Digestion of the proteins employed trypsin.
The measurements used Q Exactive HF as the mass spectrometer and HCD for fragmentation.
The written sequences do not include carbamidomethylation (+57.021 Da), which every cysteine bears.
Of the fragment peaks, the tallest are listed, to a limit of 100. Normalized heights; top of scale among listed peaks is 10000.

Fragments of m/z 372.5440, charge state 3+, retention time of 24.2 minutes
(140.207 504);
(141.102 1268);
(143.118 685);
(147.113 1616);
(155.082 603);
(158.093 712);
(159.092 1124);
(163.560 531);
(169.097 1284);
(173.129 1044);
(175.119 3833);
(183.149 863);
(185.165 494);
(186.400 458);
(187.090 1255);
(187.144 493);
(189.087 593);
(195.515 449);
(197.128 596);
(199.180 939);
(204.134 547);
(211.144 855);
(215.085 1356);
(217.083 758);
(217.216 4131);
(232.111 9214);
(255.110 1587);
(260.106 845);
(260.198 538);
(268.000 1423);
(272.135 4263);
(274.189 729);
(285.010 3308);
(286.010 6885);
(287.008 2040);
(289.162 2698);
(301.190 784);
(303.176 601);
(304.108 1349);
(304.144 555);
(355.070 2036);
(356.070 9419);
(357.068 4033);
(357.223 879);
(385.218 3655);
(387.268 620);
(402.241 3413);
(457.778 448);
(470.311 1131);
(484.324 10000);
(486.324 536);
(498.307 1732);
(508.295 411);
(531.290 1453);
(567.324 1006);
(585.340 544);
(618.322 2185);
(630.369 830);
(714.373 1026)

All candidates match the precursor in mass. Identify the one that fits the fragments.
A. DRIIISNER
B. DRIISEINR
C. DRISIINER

Best fit: B
Matched b and y ions per candidate: 5 for A, 10 for B and 5 for C.

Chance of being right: 0.99
Peak annotations: 158.093 (y1-NH3+), 175.119 (y1+), 255.110 (b2-NH3+), 272.135 (b2+), 289.162 (y2+), 357.223 (a3+), 385.218 (b3+), 402.241 (y3+), 470.311 (a4+), 498.307 (b4+), 531.290 (y4+), 567.324 (b5-H2O+), 585.340 (b5+), 618.322 (y5+), 714.373 (b6+)